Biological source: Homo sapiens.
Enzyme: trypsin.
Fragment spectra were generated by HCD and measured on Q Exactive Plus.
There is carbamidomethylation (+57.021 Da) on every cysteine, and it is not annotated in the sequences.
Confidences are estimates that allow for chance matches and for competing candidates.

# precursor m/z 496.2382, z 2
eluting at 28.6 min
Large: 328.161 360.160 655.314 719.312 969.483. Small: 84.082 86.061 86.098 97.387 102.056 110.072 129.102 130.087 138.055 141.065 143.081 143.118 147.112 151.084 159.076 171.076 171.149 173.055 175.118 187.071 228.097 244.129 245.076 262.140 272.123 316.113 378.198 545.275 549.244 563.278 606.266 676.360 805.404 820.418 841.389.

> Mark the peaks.
imm. K-17 = 84.082 | imm. L/I = 86.098 | imm. E = 102.056 | y1-18 = 129.102 | y1-17 = 130.087 | y1 = 147.112 | a2 = 159.076 | b2 = 187.071 | b3 = 316.113 | y4 = 378.198 | y6 = 563.278 | y7 = 676.360 | y8 = 805.404

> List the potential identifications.
ADEIANSSGK, 0.99

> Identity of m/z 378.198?
m/z 378.198 is due to y4, that is, the last 4 residues (SSGK), charge 1+.

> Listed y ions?
y1, y4, y6, y7 and y8.

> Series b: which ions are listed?
b2 and b3.